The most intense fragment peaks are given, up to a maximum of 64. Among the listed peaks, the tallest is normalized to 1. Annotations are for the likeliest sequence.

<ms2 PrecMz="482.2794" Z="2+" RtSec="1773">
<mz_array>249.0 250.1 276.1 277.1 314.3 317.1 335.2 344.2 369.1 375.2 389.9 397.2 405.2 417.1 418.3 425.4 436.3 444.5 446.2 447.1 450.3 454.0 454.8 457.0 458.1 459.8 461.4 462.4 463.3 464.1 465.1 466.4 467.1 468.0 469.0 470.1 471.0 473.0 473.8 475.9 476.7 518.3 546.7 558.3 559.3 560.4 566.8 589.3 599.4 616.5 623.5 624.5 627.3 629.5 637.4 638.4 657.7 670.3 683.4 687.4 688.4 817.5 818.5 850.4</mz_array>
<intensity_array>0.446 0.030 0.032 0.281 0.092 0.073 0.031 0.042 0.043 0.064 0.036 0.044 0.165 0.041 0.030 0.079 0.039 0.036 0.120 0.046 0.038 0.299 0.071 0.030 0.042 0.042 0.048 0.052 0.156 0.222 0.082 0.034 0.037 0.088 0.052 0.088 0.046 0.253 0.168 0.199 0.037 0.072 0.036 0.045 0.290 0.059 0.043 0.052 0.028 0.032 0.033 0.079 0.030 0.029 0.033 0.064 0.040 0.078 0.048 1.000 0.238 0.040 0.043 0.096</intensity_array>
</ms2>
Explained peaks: y6+ = 687.4, a2+ = 249.0, y5+ = 559.3, b2+ = 277.1, b6+ = 688.4, b3+ = 405.2, y4+ = 446.2, y7+ = 850.4, b4+ = 518.3, y3+ = 375.2, y5+ isotope = 560.4, b5+ = 589.3, y4+ isotope = 447.1, b7+ = 817.5, y2+ = 276.1
Best candidate: LYQLAVEK
Probability: 99%
Mods: none
Share of listed intensity explained: 47%
Measured neutral mass: 962.544 Da
Specificity: one end was not made by the enzyme

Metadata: Synthetic tryptic peptides representing human proteins were made in pools of about 1,000 peptides and measured by LC-MS/MS. Runs differ by peptide pool and by fragmentation method (HCD, CID, ETD, EThCD), to build a spectral library for deep-learning spectrum prediction. Recorded for this sample: run type: standard; material: synthetic tryptic peptide pool. The measurements used Orbitrap Fusion ETD as the mass spectrometer and CID for fragmentation. Fragments were measured at unit resolution, so match them within 0.5 m/z. Sample: chemically synthesised peptides.